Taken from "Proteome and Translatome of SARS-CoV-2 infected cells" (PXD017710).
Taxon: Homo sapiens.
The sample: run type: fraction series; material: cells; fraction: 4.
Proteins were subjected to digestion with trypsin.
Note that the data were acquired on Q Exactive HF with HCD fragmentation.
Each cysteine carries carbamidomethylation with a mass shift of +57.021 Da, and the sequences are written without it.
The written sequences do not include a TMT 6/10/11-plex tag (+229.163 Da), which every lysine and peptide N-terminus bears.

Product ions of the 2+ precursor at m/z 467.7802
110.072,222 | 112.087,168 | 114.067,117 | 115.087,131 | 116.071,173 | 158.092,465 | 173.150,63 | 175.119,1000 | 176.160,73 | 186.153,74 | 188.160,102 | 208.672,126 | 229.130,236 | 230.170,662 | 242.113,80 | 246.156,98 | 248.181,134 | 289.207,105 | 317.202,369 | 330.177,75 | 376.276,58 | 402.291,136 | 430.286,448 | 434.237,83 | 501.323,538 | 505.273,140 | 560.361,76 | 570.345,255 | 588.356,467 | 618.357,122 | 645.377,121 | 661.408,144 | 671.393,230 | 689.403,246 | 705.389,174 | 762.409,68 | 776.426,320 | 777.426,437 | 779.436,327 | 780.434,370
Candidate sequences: {"SIASTAR": 0.99}
Calculated monoisotopic mass: 933.5446 Da; Protein's organism: Homo sapiens; Residues the ladder does not order: none
Marked peaks:
y1	175.119
y2	246.156
y4	434.237
y5	505.273
y6	618.357
b1	317.202
b2	430.286
b3	501.323
b4	588.356
b5	689.403
y1-NH3	158.092
y2-NH3	229.130
y3-NH3	330.177
b4-H2O	570.345
b5-H2O	671.393
a1	289.207
a2	402.291
a4	560.361
a5	661.408
immonium R-NH3	112.087
cleaved tag	230.170